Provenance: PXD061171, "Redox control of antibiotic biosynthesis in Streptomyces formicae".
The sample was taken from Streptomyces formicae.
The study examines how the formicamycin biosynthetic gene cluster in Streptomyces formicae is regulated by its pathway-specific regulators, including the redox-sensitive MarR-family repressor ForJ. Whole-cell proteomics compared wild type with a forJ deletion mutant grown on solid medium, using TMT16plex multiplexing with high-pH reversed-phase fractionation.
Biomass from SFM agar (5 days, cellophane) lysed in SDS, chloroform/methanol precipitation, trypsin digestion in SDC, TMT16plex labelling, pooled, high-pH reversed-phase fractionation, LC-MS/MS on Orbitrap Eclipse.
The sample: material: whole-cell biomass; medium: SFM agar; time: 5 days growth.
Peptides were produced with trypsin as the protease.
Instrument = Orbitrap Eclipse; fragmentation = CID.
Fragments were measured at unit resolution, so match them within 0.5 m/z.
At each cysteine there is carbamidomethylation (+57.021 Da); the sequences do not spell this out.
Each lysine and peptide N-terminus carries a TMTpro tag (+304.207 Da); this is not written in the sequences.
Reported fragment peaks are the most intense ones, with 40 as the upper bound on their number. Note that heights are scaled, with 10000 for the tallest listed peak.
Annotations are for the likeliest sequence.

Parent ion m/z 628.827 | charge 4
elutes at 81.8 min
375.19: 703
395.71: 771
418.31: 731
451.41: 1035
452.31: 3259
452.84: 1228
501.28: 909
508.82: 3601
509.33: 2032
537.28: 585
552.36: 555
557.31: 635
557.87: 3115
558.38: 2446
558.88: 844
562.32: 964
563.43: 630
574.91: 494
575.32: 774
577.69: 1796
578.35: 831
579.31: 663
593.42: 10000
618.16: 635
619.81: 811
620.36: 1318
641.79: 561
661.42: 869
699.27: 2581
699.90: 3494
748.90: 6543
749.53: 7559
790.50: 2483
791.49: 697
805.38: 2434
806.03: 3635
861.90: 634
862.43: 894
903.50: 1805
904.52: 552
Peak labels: 749.53 -> y6 | 375.19 -> y6^2 | 577.69 -> y10^2 | 641.79 -> y11^2 +Q | 748.90 -> y13^2 +VD | 805.38 -> y14^2 +I | 862.43 -> y15^2 +L | 618.16 -> y16^3 +E | 562.32 -> b3 +EAG | 661.42 -> b4 +V | 790.50 -> b5 +E | 903.50 -> b6 +L | 699.27 -> y12^2 or b11-H2O^2 | 791.49 -> b5 isotope | 904.52 -> b6 isotope
Candidates: {"EAGVELIVDQGQYGPWHPGR": "99%"}
Modifications: only the fixed ones; Chemical formula: C107[13C]7H171N29[15N]2O33; Theoretical neutral mass: 2511.2831 Da; Bond coverage: 8 of 19